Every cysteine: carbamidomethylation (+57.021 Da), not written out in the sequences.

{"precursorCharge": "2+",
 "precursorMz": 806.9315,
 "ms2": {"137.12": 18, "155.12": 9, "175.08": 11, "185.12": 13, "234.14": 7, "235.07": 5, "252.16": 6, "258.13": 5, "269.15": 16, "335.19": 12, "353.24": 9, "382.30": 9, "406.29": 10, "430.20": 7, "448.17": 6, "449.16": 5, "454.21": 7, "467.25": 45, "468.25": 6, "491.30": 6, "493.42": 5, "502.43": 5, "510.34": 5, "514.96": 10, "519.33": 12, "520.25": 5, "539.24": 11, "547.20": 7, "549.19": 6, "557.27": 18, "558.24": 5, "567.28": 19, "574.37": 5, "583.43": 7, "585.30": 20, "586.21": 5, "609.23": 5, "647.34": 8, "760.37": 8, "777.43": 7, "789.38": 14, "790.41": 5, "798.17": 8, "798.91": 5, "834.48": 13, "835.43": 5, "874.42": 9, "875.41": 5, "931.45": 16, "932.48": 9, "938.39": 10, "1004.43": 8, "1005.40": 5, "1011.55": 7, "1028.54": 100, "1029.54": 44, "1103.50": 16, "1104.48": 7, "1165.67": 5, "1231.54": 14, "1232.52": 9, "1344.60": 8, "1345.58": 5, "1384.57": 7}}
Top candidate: SSTATHPPGPAVQLNK(+8) [very high, 99%]
Molecular formula: C63[13C]6H113N19[15N]2O23
Calculated monoisotopic mass: 1611.8460 Da
Precursor error: +1.5 ppm
Protein: Ribosomal RNA processing protein 1 homolog B (RRP1B, Q14684)
Location: 661-676
Organism: Homo sapiens
Precursor neutral mass: 1611.848 Da
Stretches of unproven order: T3-T5
Ion assignments:
y1-H2O 137.12
y1 155.12
b2 175.08
y2-NH3 252.16
b3-H2O 258.13
y2 269.15
y3 382.30
b5-H2O 430.20
b5 448.17
b10(2+) 467.25
y4-NH3 493.42
y4 510.34
y10(2+) 514.96
a6 557.27
b6-H2O 567.28
y11(2+) 583.43
b6 585.30
b6 13C 586.21
y5 609.23
y7-NH3 760.37
y7 777.43
parent-H2O(2+) 798.17
y8 834.48
y8 13C 835.43
y9 931.45
y9 13C 932.48
b11 1004.43
b11 13C 1005.40
y10-NH3 1011.55
y10 1028.54
y10 13C 1029.54
b12 1103.50
b12 13C 1104.48
y11 1165.67
b13 1231.54
b13 13C 1232.52
b14 1344.60
b14 13C 1345.58

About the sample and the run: Source species: Homo sapiens. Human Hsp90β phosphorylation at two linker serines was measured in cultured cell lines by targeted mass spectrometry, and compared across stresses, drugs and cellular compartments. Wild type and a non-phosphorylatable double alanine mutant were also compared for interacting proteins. The instrument used was Orbitrap Fusion. Fragment m/z values are accurate only to about 0.5.